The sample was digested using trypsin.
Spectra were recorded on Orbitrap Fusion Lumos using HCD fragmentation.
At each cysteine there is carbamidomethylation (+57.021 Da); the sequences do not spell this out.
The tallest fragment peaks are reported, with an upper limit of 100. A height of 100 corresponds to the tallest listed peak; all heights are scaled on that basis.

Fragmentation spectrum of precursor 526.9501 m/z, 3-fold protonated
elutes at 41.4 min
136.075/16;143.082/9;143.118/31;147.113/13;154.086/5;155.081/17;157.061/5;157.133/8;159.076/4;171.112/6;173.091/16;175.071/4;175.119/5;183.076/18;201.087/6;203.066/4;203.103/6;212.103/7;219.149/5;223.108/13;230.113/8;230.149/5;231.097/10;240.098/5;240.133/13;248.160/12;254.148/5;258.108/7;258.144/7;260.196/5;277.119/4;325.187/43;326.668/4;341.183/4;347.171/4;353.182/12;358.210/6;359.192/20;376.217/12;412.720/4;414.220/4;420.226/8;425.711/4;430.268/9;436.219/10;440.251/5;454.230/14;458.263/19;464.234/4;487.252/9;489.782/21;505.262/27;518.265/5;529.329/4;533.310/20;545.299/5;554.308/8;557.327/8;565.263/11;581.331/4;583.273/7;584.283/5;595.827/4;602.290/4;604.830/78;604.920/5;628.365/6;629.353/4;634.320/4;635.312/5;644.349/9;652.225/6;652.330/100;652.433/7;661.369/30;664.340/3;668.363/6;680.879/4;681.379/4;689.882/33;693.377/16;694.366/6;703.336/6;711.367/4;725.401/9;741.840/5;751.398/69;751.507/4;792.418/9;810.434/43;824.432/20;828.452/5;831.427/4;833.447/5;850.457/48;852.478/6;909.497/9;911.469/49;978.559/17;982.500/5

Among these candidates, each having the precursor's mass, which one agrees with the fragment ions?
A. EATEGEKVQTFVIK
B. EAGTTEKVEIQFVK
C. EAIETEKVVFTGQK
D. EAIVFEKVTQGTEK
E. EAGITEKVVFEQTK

Option E. The counts of b and y ions that match are 5 for A, 6 for B, 4 for C, 4 for D and 18 for E.

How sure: 0.99
Matched peaks: 147.11 [y1] | 248.16 [y2] | 376.22 [y3] | 505.26 [y4] | 652.33 [y5] | 326.67 [y5++] | 751.40 [y6] | 850.46 [y7] | 978.56 [y8] | 489.78 [y8++] | 554.31 [y9++] | 604.83 [y10++] | 661.37 [y11++] | 689.88 [y12++] | 725.40 [y13++] | 201.09 [b2] | 258.11 [b3] | 828.45 [b8] | 230.15 [y2-H2O] | 358.21 [y3-H2O] | 359.19 [y3-NH3] | 487.25 [y4-H2O] | 634.32 [y5-H2O] | 833.45 [y7-NH3] | 545.30 [y9-H2O++] | 595.83 [y10-H2O++] | 680.88 [y12-H2O++] | 183.08 [b2-H2O] | 240.10 [b3-H2O] | 353.18 [b4-H2O] | 454.23 [b5-H2O] | 583.27 [b6-H2O] | 711.37 [b7-H2O] | 810.43 [b8-H2O] | 909.50 [b9-H2O] | 173.09 [a2] | 230.11 [a3] | 143.12 [int GI-CO] | 171.11 [int GI] | 203.10 [int TE-CO] | 231.10 [int TE] | 240.13 [int EK-H2O] | 258.14 [int EK] | 277.12 [int FE] | 458.26 [int TEKV] | 681.38 [y12-H2O++ 13C]